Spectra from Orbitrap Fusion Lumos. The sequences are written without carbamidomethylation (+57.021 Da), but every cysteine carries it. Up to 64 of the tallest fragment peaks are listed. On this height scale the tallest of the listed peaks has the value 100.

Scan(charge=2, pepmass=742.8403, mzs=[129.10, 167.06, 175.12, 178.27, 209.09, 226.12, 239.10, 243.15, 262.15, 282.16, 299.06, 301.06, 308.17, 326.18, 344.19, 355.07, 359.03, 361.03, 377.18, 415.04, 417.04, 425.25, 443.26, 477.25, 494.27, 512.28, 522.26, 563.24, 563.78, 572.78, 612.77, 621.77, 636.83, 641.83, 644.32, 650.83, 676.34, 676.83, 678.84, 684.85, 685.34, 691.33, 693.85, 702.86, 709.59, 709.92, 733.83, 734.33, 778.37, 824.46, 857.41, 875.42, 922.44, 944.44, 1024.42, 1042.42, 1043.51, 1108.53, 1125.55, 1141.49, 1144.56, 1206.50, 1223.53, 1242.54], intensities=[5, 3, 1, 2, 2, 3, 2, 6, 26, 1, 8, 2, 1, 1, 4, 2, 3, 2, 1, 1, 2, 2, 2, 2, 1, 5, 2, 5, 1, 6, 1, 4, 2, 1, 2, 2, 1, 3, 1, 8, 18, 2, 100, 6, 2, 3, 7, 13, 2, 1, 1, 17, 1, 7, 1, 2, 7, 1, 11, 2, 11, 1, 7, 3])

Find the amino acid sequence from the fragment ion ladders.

Precursor m/z 742.8403, charge 2+, neutral mass 1483.666 Da.

Starting from water plus a proton (19.018), the y series reads from the C-terminus:
y1 175.12: +156.10 = R
y2 262.15: +87.03 = S
y3 377.18: +115.03 = D
y? 563.24: +186.06 = perhaps W, or A + D, or E + G (order unknown)
y? 691.33: +128.09 = K
y? 778.37: +87.04 = S
y? 875.42: +97.05 = P
y? 1042.42: +167.00 = S(+79.97)
y? 1141.49: +99.07 = V
y? 1242.54: +101.05 = T
Between the last y ion and the whole peptide (MH+): 242.13 = perhaps E + L/I, or K + N (order unknown)

b ladder as read from the N-terminus, with a proton (1.007) as the base:
b2 243.15: +242.14 = perhaps E + L/I, or K + N (order unknown)
b3 344.19: +101.04 = T
b4 443.26: +99.07 = V
b? 922.44: +479.18 = a gap that this step does not resolve
b? 1223.53: +301.09 = perhaps D + W (order unknown)
Taking water and the last b ion from MH+ leaves 243.13 = perhaps D + K, or R + S (order unknown)

Putting the steps together: {242.14}TVS(+79.97)PSK{186.06}DSR. This is not a full sequence.

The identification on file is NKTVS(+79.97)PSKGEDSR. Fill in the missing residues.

- NK: calculated 242.138, observed 242.14
- GE: calculated 186.064, observed 186.06
Its calculated mass is 1483.667 Da, and the precursor gives 1483.666.

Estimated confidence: confident
Interpreted peaks: {"175.12": "y1", "226.12": "b2-NH3", "243.15": "b2", "262.15": "y2", "326.18": "b3-H2O", "344.19": "b3", "377.18": "y3", "425.25": "b4-H2O", "443.26": "b4", "512.28": "b5-H3PO4", "522.26": "y10-H3PO4++", "563.24": "y5", "572.78": "y11-H3PO4++", "612.77": "y11-H2O++", "621.77": "y11++", "636.83": "y12-H3PO4++", "691.33": "y6", "693.85": "parent-H3PO4++", "733.83": "parent-H2O++", "734.33": "parent-NH3++", "778.37": "y7", "824.46": "b8-H3PO4", "857.41": "y8-H2O", "875.42": "y8", "922.44": "b8", "944.44": "y9-H3PO4", "1024.42": "y9-H2O", "1042.42": "y9", "1043.51": "y10-H3PO4", "1125.55": "b11-H3PO4", "1141.49": "y10", "1144.56": "y11-H3PO4", "1206.50": "b11-NH3", "1223.53": "b11", "1242.54": "y11"}